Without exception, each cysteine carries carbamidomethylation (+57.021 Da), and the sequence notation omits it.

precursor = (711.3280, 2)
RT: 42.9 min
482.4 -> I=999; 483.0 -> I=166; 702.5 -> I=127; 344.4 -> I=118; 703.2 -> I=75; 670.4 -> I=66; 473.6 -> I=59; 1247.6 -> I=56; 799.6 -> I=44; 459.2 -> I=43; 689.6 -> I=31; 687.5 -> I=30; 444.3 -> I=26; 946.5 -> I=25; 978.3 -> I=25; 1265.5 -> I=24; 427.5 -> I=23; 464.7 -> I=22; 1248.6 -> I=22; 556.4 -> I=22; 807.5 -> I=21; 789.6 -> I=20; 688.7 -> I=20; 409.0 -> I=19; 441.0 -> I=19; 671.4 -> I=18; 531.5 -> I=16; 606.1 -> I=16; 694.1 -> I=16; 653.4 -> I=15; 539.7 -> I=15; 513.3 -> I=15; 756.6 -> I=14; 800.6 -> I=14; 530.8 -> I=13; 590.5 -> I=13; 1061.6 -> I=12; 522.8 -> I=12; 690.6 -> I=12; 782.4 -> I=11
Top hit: (pyro)-QMTDFENELRR
Assignment confidence: 99%
PTMs: cyclisation to pyroglutamate on the N-terminus
Elemental formula: C59H92N18O21S
Monoisotopic mass: 1420.6405 Da
Precursor mass error: +0.7 ppm
Cleavages seen: 4 of 10
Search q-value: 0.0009
Order taken from the database: Q1-D4, F5-E6, N7-E8, L9-R10
Peak identities:
444.3  y3
687.5  y5
482.4  y7^2
459.2  b4
978.3  b8
1247.6  b10
556.4  y4-NH3
670.4  y5-NH3
799.6  y6-NH3
946.5  y7-NH3
344.4  y5^2 or b3
702.5  precursor-H2O^2
671.4  y5-NH3+i
800.6  y6-NH3+i
1248.6  b10+i

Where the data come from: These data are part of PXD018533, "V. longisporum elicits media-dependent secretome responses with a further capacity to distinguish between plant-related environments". Species of origin: Verticillium longisporum. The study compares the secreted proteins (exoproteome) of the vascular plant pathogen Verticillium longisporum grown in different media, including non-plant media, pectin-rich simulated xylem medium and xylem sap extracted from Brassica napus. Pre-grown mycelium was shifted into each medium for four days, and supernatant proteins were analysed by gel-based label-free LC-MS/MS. Sample details: strain: Vl43; material: culture supernatant (exoproteome); medium: simulated xylem medium; time: 4 days in test medium after 4 days pre-culture. The enzyme used for digestion was trypsin. For these measurements the instrument was LTQ Orbitrap Velos and fragmentation was done by CID. Fragment masses are of low resolution, good to about 0.5 m/z.